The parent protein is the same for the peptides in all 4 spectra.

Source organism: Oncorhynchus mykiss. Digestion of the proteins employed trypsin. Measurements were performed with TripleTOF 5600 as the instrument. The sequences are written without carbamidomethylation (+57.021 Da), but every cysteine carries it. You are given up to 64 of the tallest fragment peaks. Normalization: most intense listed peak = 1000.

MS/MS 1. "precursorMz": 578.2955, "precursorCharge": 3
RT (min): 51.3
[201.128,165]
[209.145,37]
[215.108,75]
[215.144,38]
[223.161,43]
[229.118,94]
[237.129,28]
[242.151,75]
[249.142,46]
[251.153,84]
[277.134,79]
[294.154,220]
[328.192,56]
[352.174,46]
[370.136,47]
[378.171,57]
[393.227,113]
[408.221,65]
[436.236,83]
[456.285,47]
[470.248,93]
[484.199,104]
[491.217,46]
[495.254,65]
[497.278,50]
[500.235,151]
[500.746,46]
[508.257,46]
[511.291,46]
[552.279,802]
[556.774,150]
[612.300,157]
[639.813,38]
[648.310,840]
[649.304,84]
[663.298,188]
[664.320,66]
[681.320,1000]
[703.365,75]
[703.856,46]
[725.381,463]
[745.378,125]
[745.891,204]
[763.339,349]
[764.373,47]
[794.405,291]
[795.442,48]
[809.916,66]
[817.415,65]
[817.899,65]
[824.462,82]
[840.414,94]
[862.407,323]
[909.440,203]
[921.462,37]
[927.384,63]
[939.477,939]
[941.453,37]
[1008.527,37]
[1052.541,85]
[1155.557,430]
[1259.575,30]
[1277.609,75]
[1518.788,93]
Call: VDIKGPDVDIEGSGGFK - confident
Identified fragments:
[201.128,165] none
[209.145,37] none
[215.108,75] b_2
[215.144,38] none
[223.161,43] none
[229.118,94] internal DI
[237.129,28] none
[242.151,75] none
[249.142,46] none
[251.153,84] none
[277.134,79] none
[294.154,220] none
[328.192,56] b_3
[352.174,46] none
[370.136,47] none
[378.171,57] none
[393.227,113] none
[408.221,65] y_4
[436.236,83] none
[456.285,47] b_4
[470.248,93] b_9²⁺
[484.199,104] none
[491.217,46] none
[495.254,65] y_5
[497.278,50] none
[500.235,151] none
[500.746,46] none
[508.257,46] none
[511.291,46] none
[552.279,802] y_6
[556.774,150] none
[612.300,157] none
[639.813,38] none
[648.310,840] none
[649.304,84] none
[663.298,188] y_7-H2O
[664.320,66] none
[681.320,1000] y_7
[703.365,75] y_14²⁺
[703.856,46] none
[725.381,463] b_7
[745.378,125] none
[745.891,204] none
[763.339,349] none
[764.373,47] none
[794.405,291] y_8
[795.442,48] none
[809.916,66] none
[817.415,65] y_16²⁺
[817.899,65] none
[824.462,82] b_8
[840.414,94] none
[862.407,323] none
[909.440,203] y_9
[921.462,37] b_9-H2O
[927.384,63] none
[939.477,939] b_9
[941.453,37] none
[1008.527,37] none
[1052.541,85] none
[1155.557,430] none
[1259.575,30] y_13-H2O
[1277.609,75] y_13
[1518.788,93] y_15

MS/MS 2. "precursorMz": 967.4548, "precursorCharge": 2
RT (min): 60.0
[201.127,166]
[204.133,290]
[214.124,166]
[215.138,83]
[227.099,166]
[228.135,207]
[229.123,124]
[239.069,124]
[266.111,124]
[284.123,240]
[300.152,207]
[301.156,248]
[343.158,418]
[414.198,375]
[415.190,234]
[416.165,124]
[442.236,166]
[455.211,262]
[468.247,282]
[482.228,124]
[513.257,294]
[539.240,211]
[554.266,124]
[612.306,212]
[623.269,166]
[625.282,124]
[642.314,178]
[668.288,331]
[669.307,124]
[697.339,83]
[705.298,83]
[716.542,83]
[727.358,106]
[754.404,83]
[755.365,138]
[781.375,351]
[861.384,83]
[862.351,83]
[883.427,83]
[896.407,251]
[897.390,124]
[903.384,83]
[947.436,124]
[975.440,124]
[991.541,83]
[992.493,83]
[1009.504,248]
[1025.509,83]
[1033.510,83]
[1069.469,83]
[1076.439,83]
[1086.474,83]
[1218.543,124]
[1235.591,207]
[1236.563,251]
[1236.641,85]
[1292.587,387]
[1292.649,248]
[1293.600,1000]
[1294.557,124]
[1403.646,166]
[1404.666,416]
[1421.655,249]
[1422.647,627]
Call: ADINVEGPEIDIEGYDGK - confident
Identified fragments:
[201.127,166] none
[204.133,290] y_2
[214.124,166] none
[215.138,83] none
[227.099,166] none
[228.135,207] none
[229.123,124] none
[239.069,124] none
[266.111,124] none
[284.123,240] internal EGP
[300.152,207] b_3
[301.156,248] y_3-H2O
[343.158,418] internal DIN
[414.198,375] b_4
[415.190,234] none
[416.165,124] none
[442.236,166] none
[455.211,262] internal PEID
[468.247,282] none
[482.228,124] y_4
[513.257,294] b_5
[539.240,211] y_5
[554.266,124] none
[612.306,212] none
[623.269,166] none
[625.282,124] b_6-NH3
[642.314,178] b_6
[668.288,331] y_6
[669.307,124] none
[697.339,83] internal PEIDIE
[705.298,83] none
[716.542,83] none
[727.358,106] none
[754.404,83] none
[755.365,138] none
[781.375,351] y_7
[861.384,83] none
[862.351,83] none
[883.427,83] none
[896.407,251] y_8
[897.390,124] none
[903.384,83] none
[947.436,124] none
[975.440,124] none
[991.541,83] none
[992.493,83] none
[1009.504,248] none
[1025.509,83] none
[1033.510,83] none
[1069.469,83] none
[1076.439,83] none
[1086.474,83] none
[1218.543,124] y_11-NH3
[1235.591,207] y_11
[1236.563,251] none
[1236.641,85] none
[1292.587,387] y_12
[1292.649,248] none
[1293.600,1000] none
[1294.557,124] none
[1403.646,166] y_13-H2O
[1404.666,416] none
[1421.655,249] y_13
[1422.647,627] none

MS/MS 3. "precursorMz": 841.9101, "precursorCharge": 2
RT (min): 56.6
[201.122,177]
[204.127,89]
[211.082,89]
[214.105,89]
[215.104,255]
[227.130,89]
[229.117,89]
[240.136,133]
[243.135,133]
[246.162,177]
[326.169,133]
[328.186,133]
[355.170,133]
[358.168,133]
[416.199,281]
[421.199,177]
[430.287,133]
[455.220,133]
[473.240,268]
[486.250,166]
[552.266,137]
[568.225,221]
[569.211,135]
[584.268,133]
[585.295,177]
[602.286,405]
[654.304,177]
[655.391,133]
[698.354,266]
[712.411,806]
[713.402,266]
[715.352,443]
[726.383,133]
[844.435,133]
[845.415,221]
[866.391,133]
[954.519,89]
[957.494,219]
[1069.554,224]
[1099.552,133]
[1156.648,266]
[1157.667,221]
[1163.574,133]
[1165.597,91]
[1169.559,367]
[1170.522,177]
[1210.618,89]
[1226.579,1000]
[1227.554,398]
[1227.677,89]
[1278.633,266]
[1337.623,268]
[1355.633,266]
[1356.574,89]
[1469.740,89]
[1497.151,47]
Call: VDIEGPDLEIEGPDGK - confident
Identified fragments:
[201.122,177] none
[204.127,89] none
[211.082,89] none
[214.105,89] none
[215.104,255] b_2
[227.130,89] none
[229.117,89] none
[240.136,133] none
[243.135,133] none
[246.162,177] none
[326.169,133] internal PDL
[328.186,133] b_3
[355.170,133] none
[358.168,133] none
[416.199,281] none
[421.199,177] none
[430.287,133] none
[455.220,133] y_5-H2O
[473.240,268] y_5
[486.250,166] none
[552.266,137] none
[568.225,221] none
[569.211,135] none
[584.268,133] y_6-H2O
[585.295,177] y_11²⁺
[602.286,405] y_6
[654.304,177] none
[655.391,133] none
[698.354,266] none
[712.411,806] none
[713.402,266] none
[715.352,443] y_7
[726.383,133] none
[844.435,133] none
[845.415,221] none
[866.391,133] none
[954.519,89] none
[957.494,219] y_9
[1069.554,224] none
[1099.552,133] none
[1156.648,266] none
[1157.667,221] none
[1163.574,133] none
[1165.597,91] none
[1169.559,367] y_11
[1170.522,177] none
[1210.618,89] none
[1226.579,1000] y_12
[1227.554,398] none
[1227.677,89] none
[1278.633,266] none
[1337.623,268] y_13-H2O
[1355.633,266] y_13
[1356.574,89] none
[1469.740,89] none
[1497.151,47] none

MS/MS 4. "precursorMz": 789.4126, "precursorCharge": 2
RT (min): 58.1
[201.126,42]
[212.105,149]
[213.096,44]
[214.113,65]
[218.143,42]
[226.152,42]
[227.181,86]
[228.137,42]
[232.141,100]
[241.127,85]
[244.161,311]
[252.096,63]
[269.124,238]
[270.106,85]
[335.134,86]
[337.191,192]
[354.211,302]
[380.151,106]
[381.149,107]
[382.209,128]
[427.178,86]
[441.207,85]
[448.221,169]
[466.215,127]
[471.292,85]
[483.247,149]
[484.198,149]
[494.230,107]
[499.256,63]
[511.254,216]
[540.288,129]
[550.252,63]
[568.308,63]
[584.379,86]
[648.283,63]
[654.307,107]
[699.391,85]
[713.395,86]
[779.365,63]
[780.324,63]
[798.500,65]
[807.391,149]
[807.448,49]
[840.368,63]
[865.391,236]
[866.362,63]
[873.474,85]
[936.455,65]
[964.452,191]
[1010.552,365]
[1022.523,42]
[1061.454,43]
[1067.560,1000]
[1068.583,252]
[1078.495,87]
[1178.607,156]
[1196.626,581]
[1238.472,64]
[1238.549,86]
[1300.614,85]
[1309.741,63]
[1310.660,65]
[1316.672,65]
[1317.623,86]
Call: GPNLEGPDVDLNLPK - confident
Identified fragments:
[201.126,42] none
[212.105,149] internal PN
[213.096,44] none
[214.113,65] none
[218.143,42] none
[226.152,42] none
[227.181,86] none
[228.137,42] none
[232.141,100] none
[241.127,85] a_3
[244.161,311] none
[252.096,63] b_3-NH3
[269.124,238] b_3
[270.106,85] none
[335.134,86] none
[337.191,192] none
[354.211,302] a_4
[380.151,106] none
[381.149,107] none
[382.209,128] b_4
[427.178,86] none
[441.207,85] none
[448.221,169] none
[466.215,127] none
[471.292,85] y_4
[483.247,149] none
[484.198,149] none
[494.230,107] b_5-NH3
[499.256,63] none
[511.254,216] b_5
[540.288,129] none
[550.252,63] b_6-H2O
[568.308,63] none
[584.379,86] y_5
[648.283,63] none
[654.307,107] internal PDVDLN
[699.391,85] y_6
[713.395,86] none
[779.365,63] none
[780.324,63] none
[798.500,65] none
[807.391,149] none
[807.448,49] none
[840.368,63] none
[865.391,236] none
[866.362,63] none
[873.474,85] none
[936.455,65] none
[964.452,191] none
[1010.552,365] y_9
[1022.523,42] none
[1061.454,43] none
[1067.560,1000] y_10
[1068.583,252] none
[1078.495,87] none
[1178.607,156] y_11-H2O
[1196.626,581] y_11
[1238.472,64] none
[1238.549,86] none
[1300.614,85] none
[1309.741,63] none
[1310.660,65] none
[1316.672,65] b_13-H2O
[1317.623,86] b_13-NH3

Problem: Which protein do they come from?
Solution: PDZ domain-containing protein (A0A8K9UTV0).